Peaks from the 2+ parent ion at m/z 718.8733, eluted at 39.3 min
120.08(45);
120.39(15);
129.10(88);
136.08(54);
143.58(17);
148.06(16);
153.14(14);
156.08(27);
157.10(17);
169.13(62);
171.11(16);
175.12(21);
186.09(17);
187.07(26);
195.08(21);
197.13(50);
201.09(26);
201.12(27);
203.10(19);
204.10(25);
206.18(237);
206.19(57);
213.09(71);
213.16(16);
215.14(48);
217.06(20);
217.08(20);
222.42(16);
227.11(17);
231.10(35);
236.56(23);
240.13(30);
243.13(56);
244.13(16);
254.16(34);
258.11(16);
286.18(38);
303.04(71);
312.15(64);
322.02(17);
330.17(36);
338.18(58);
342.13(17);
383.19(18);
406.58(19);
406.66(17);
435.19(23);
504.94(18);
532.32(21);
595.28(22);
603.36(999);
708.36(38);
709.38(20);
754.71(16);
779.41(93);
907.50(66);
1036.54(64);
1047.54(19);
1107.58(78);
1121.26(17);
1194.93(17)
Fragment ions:
imm Y: 136.08
y1: 175.12
a2: 203.10
b2-H2O: 213.09
b2: 231.10
b3-H2O: 312.15
b3: 330.17
y2: 338.18
b4-H2O: 383.19
y4: 595.28
y5: 708.36
y6: 779.41
y7: 907.50
y8: 1036.54
y9: 1107.58
Proposed sequence: ETVAEKALQEYR 99%
Molecular formula: C62H101N17O22 | Calculated mass: 1435.7307 Da | Precursor mass error: +0.9 ppm | Explained intensity: 23% | Bonds covered: 9 of 11 | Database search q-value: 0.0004 | Source protein: Clusterin (CLU, P10909) | Neutral mass: 1435.732 Da | Termini: one end was not made by the enzyme

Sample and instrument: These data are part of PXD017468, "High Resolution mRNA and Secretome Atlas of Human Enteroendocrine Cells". The sample was sourced from Homo sapiens. The peptides come from proteins digested with trypsin. Recorded with HCD fragmentation (instrument: Q Exactive HF).